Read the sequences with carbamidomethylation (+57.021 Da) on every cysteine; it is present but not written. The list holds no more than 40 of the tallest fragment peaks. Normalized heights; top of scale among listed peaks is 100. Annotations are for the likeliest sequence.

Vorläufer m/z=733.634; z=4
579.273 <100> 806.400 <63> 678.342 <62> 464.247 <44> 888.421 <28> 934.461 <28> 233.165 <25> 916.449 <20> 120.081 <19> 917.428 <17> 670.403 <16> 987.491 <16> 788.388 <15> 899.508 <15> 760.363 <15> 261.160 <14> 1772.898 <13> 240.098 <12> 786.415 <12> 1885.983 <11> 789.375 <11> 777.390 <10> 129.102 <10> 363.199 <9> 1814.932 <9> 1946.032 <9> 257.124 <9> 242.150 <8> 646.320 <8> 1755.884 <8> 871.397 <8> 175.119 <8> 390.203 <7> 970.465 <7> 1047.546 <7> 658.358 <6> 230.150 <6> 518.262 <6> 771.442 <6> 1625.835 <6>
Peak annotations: 175.119 (y1) | 261.160 (b2) | 390.203 (b3) | 518.262 (b4) | 646.320 (b5) | 760.363 (b6) | 888.421 (b7) | 987.491 (b8) | 1772.898 (b14) | 1885.983 (b15) | 1814.932 (y15-NH3) | 871.397 (b7-NH3) | 970.465 (b8-NH3) | 1625.835 (b13-H2O) | 1755.884 (b14-NH3) | 233.165 (a2) | 120.081 (imm(F))
Assignment: FLEQQNQVLQTKWELLQQMNVGTR
Match confidence: 90%
Modifications: none
Molecular formula: C129H207N37O39S
Intensity explained: 30%
Bonds covered: 10 of 23
Protein's organism: Homo sapiens

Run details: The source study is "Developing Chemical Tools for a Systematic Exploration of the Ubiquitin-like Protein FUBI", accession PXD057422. In terms of species, the sample is from Homo sapiens. The sample: strain: HEK293T; material: cell lysate pulldown; extract: neutravidin affinity pulldown. The sample was digested using trypsin. The instrument in this experiment was Orbitrap Exploris 480. The software merged each recognised isotope cluster into one peak at charge 1.